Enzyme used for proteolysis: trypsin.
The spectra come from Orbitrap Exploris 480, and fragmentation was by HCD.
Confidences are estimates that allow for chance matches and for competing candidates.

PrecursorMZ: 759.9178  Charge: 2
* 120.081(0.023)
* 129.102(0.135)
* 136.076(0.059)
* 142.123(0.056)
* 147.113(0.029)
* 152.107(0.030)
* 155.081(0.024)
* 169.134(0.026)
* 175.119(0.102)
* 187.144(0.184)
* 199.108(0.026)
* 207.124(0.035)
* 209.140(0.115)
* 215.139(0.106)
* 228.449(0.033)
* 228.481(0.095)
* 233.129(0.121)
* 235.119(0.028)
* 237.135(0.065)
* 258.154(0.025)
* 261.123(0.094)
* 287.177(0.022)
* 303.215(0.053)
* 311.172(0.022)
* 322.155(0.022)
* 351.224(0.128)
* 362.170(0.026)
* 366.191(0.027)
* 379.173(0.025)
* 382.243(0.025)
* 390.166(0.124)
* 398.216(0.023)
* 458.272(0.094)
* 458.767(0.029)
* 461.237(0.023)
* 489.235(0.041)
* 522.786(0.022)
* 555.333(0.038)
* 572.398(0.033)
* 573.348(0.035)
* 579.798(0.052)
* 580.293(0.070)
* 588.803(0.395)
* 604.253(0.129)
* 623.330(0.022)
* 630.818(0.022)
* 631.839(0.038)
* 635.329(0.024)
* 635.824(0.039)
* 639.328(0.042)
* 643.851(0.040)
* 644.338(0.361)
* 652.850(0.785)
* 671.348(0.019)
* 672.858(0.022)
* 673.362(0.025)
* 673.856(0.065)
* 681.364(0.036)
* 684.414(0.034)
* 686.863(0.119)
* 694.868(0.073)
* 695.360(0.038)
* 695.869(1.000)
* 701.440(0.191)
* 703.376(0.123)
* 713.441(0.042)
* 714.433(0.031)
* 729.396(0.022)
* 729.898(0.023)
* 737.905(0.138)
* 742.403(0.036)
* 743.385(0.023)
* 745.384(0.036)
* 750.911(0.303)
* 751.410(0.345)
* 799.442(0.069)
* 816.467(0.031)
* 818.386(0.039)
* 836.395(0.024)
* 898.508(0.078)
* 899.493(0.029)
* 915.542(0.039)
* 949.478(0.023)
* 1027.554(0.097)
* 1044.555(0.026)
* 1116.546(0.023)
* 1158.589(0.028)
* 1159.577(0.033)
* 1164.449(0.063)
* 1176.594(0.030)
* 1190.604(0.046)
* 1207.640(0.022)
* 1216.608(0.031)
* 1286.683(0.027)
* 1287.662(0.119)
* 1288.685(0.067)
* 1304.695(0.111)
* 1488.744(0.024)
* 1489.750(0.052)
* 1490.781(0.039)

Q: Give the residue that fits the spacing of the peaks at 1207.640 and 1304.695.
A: The spacing comes out at 97.055. That corresponds to proline (P), residue mass 97.053.

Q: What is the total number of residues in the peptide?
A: 12 residues long.

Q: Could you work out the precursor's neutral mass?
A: Result 1517.821 Da; calc: (m/z − 1.00728) × 2.

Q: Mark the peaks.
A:
- y1+, 147.11
- y2+, 303.22
- y4+, 572.40
- y5+, 701.44
- y6+, 816.47
- y7+, 915.54
- y7++, 458.27
- y9+, 1207.64
- y10+, 1304.70
- y10++, 652.85
- b2+, 215.14
- b7+, 818.39
- b10+, 1216.61
- b11++, 686.86
- y1-H2O+, 129.10
- y5-NH3+, 684.41
- y6-NH3+, 799.44
- y7-NH3+, 898.51
- y8-NH3+, 1027.55
- y9-NH3+, 1190.60
- y10-H2O+, 1286.68
- y10-NH3+, 1287.66
- y10-H2O++, 643.85
- y10-NH3++, 644.34
- a2+, 187.14
- prec-H2O++, 750.91
- prec-NH3++, 751.41
- TP internal, 199.11
- PY-CO internal, 233.13
- PY internal, 261.12
- TPY internal, 362.17
- PYE internal, 390.17
- PYEV internal, 489.24
- ELRR internal, 555.33
- Imm-Y, 136.08

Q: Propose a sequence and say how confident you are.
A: LTPYEVDELRRK, probability 99%

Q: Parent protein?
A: Probable ATP-dependent RNA helicase DDX17 (DDX17, Q92841), residues 144 to 155.

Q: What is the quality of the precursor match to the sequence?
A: With a calculated m/z of 759.9174, the error comes to +0.6 ppm.

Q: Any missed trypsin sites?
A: 2 (after R10 and R11).

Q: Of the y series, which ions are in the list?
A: y1, y2, y4, y5, y6, y7, y9 and y10.